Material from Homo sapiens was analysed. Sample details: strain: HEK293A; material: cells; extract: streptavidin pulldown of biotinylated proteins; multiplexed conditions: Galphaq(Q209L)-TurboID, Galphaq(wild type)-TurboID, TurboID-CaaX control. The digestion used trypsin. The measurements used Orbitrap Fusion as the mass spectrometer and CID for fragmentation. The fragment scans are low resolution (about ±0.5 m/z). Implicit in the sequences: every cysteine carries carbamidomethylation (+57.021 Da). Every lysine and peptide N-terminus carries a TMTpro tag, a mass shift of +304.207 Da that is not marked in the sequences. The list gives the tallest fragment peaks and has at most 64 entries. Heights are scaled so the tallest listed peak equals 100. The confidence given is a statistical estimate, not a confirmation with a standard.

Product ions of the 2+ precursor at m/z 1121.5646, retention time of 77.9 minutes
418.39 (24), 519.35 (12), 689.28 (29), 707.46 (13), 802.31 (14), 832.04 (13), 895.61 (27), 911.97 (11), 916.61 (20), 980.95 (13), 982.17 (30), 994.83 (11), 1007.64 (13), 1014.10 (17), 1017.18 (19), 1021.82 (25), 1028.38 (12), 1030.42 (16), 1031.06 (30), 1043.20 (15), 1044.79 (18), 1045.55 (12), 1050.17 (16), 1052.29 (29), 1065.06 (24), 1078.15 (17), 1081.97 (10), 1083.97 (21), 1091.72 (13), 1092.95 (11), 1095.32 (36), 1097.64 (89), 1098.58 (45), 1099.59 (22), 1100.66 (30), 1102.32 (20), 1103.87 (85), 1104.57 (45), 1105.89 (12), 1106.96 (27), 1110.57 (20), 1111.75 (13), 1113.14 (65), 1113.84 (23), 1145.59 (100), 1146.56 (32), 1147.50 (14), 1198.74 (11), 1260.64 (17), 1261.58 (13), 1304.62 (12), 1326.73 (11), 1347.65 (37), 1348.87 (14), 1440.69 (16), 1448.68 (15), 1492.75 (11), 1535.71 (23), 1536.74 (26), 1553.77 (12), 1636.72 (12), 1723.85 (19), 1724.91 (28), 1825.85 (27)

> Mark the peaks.
689.28: y(6)+, 802.31: y(7)+ +I, 916.61: y(8)+ +N, 1145.59: y(10)+ +TQ, 1260.64: y(11)+ +D, 1347.65: y(12)+ +S, 1448.68: y(13)+ +T, 1535.71: y(14)+ +S, 1636.72: y(15)+ +T, 1723.85: y(16)+ +S, 418.39: b(1)+ +L, 519.35: b(2)+ +T, 707.46: b(4)+ +ST, 895.61: b(6)+ +ST, 1097.64: b(8)+ +SD, 1198.74: b(9)+ +T, 1326.73: b(10)+ +Q, 1440.69: b(11)+ +N, 1553.77: b(12)+ +I, 1536.74: b(12)-NH3+, 1098.58: b(8)+ isotope, 1146.56: y(10)+ isotope, 1261.58: y(11)+ isotope

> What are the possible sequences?
LTSTSTSDTQNINNSAQR
Estimated probability: 99%

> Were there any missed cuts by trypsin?
Missed sites: 0.

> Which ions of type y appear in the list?
y6, y7, y8, y10, y11, y12, y13, y14, y15 and y16.

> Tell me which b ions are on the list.
b1, b2, b4, b6, b8, b9, b10, b11 and b12.